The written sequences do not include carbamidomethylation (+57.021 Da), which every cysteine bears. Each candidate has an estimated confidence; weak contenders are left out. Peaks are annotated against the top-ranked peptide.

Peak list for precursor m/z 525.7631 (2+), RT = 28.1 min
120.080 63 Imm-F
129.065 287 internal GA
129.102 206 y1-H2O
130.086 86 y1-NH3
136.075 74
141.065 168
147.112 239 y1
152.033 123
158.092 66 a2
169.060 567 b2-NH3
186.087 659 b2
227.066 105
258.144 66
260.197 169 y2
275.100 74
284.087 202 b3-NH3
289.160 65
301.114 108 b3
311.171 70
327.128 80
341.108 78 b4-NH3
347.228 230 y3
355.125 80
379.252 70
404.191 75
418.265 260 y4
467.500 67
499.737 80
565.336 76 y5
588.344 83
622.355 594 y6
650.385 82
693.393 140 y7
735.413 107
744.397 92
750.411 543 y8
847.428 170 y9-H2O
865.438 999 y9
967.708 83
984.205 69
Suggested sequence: GQDGAGFASIK
Confidence in the match: very high, 99%
Mass error: -2.4 ppm; Intensity explained: 77%; Backbone bonds with an ion: 9 of 10; Protein's organism: Flavobacterium johnsoniae; Precursor neutral mass: 1049.512 Da; Stretches of unproven order: G1-Q2

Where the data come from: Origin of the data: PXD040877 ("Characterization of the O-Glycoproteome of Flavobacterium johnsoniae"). The sample is from Flavobacterium johnsoniae UW101. Sample details: strain: UW101; extract: SDS-PAGE gel bands, trypsin digest. The digesting enzyme was trypsin. For these measurements the instrument was Orbitrap Fusion Lumos.